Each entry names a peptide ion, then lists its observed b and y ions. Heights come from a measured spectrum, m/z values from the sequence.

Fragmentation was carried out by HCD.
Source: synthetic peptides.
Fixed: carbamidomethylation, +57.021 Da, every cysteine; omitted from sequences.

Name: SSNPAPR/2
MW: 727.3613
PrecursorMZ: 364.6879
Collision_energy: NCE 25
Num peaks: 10
175.0713 13 b2+
175.1190 3 y1+
220.6344 22 y4++
272.1717 7 y2+
277.6559 12 y5++
289.1143 3 b3+
343.2088 6 y3+
440.2616 100 y4+
554.3045 26 y5+
641.3365 2 y6+

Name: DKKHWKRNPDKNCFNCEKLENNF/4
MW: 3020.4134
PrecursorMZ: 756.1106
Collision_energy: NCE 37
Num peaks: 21
166.0863 100 y1+
244.1292 40 b2+
280.1292 16 y2+
372.2242 28 b3+
516.6111 9 b12+++
547.3043 12 b8++
569.9547 12 b13+++
595.8307 21 b9++
653.3442 39 b10++
656.9918 19 b15+++
710.3354 27 b16+++
717.3917 27 b11++
753.3496 42 b17+++
796.0479 28 b18+++
833.7426 15 b19+++
854.4285 17 b13++
876.7568 17 b20+++
914.7711 13 b21+++
927.9626 35 b14++
984.9841 26 b15++
1129.5208 63 b17++

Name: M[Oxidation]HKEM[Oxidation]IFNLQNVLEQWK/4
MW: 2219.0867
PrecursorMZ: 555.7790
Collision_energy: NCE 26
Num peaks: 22
147.1128 3 y1+
285.1016 2 b2+
333.1921 9 y2+
352.1923 5 y5++
392.8562 2 b9+++
401.7265 2 y6++
435.5424 6 b10+++
461.2507 7 y3+
473.5567 11 b11+++
475.2172 3 b7++
506.5795 6 b12+++
532.2386 64 b8++
588.7806 41 b9++
590.2933 40 y4+
652.8099 33 b10++
703.3774 100 y5+
709.8314 48 b11++
759.3656 11 b12++
802.4457 12 y6+
916.4887 31 y7+
949.4270 3 b7+
1063.4700 1 b8+

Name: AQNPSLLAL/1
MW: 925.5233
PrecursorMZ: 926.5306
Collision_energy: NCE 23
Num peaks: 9
200.1030 2 b2+
314.1459 5 b3+
411.1987 2 b4+
498.2307 7 b5+
611.3148 47 b6+
613.3920 67 y6+
724.3988 92 b7+
727.4349 21 y7+
795.4359 100 b8+

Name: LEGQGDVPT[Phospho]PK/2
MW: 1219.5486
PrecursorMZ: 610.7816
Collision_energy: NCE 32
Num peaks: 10
147.1128 23 y1+
243.1339 80 b2+
244.1656 38 y2+
300.1554 14 b3+
522.2324 69 y4+
621.3008 29 y5+
736.3277 9 y6+
793.3492 76 y7+
978.4292 100 y9+
1107.4718 12 y10+

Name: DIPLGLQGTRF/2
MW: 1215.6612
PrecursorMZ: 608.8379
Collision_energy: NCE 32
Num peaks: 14
166.0863 1 y1+
229.1183 5 b2+
322.1874 1 y2+
326.1711 5 b3+
423.2350 1 y3+
446.2560 2 y8++
480.2565 13 y4+
494.7823 100 y9++
496.2766 2 b5+
608.3151 18 y5+
721.3992 6 y6+
778.4206 52 y7+
891.5047 16 y8+
988.5574 29 y9+

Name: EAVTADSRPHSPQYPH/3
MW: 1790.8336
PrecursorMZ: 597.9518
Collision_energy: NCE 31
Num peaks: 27
156.0768 65 y1+
201.0870 63 b2+
253.1295 100 y2+
300.1554 9 b3+
321.1557 7 y5++
364.6718 2 y6++
401.2031 3 b4+
416.1928 11 y3+
433.2012 2 y7++
481.7276 3 y8++
532.7596 2 b10++
544.2514 2 y4+
559.7781 2 y9++
576.2756 4 b11++
603.2941 36 y10++
641.3042 20 y5+
660.8076 30 y11++
688.8313 4 b13++
696.3262 48 y12++
728.3362 7 y6+
746.8500 89 y13++
770.3630 2 b14++
796.3842 24 y14++
830.4003 2 b8+
831.9028 3 y15++
865.3951 2 y7+
962.4479 4 y8+

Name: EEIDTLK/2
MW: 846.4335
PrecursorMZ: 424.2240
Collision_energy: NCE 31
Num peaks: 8
147.1128 42 y1+
259.0925 6 b2+
260.1969 30 y2+
295.1814 7 y5++
361.2445 39 y3+
476.2715 100 y4+
589.3555 61 y5+
718.3981 7 y6+

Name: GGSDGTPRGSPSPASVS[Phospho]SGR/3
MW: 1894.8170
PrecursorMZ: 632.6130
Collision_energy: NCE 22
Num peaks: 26
202.0822 6 b3+
317.1092 12 b4+
336.6393 3 y6++
420.6842 100 y8++
436.6965 3 b10++
475.1783 9 b6+
485.2229 6 b11++
486.1708 7 y4+
512.7266 18 y10++
528.7389 24 b12++
577.2653 7 b13++
585.2392 6 y5+
612.7838 23 b14++
656.2998 9 b15++
672.2712 23 y6+
711.3303 51 y14++
743.3083 8 y7+
761.8541 14 y15++
790.3649 40 y16++
840.3611 35 y8+
847.8783 20 y17++
872.3857 14 b10+
891.3943 6 y18++
927.3931 3 y9+
1024.4459 6 y10+
1056.4705 44 b12+

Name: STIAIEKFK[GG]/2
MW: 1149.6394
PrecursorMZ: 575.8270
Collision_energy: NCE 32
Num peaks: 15
189.0870 27 b2+
261.1557 17 y1+
302.1711 25 b3+
373.2082 30 b4+
389.7265 6 y5++
408.2242 44 y2+
425.2451 1 y6++
481.7871 2 y7++
486.2922 2 b5+
536.3191 40 y3+
665.3617 62 y4+
778.4457 73 y5+
849.4828 100 y6+
890.4982 2 b8+
962.5670 18 y7+

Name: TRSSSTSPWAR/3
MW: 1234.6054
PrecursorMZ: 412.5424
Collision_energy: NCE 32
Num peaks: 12
175.1190 26 y1+
246.1561 21 y2+
258.1561 4 b2+
265.1477 48 y4++
308.6637 2 y5++
432.2354 63 y3+
519.2521 20 b5+
529.2881 100 y4+
616.3202 15 y5+
620.2998 14 b6+
707.3318 9 b7+
717.3679 1 y6+

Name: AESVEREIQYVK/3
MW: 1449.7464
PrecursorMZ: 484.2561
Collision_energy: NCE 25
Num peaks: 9
147.1128 2 y1+
201.0870 15 b2+
246.1812 1 y2+
468.2691 2 y7++
532.7904 5 y8++
537.3031 1 y4+
582.3246 7 y9++
625.8406 100 y10++
690.3619 14 y11++

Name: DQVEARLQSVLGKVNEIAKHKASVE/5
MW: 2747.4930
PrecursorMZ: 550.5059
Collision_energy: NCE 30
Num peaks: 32
148.0604 27 y1+
244.0928 100 b2+
247.1288 3 y2+
335.6796 9 y6++
343.1612 10 b3+
399.7271 3 y7++
405.1980 2 y4+
435.2456 5 y8++
442.2455 5 y12+++
484.9438 2 y13+++
491.7876 6 y9++
503.9510 12 y14+++
541.6457 27 y15+++
556.3090 2 y10++
574.6685 7 y16+++
603.6791 21 y17+++
613.3304 6 y11++
620.3383 2 b11++
646.3654 3 y18+++
662.8646 10 y12++
670.3519 12 y6+
712.8964 3 b13++
726.9121 6 y13++
755.4229 41 y14++
759.7728 15 y21+++
762.4307 6 b14++
798.4468 5 y7+
802.7870 10 y22+++
811.9648 26 y15++
861.4991 2 y16++
869.4839 5 y8+
905.0151 2 y17++

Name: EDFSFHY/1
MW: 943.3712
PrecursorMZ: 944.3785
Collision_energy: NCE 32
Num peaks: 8
245.0768 11 b2+
319.1401 100 y2+
392.1452 8 b3+
466.2085 12 y3+
479.1772 11 b4+
553.2405 8 y4+
700.3090 15 y5+
763.3046 15 b6+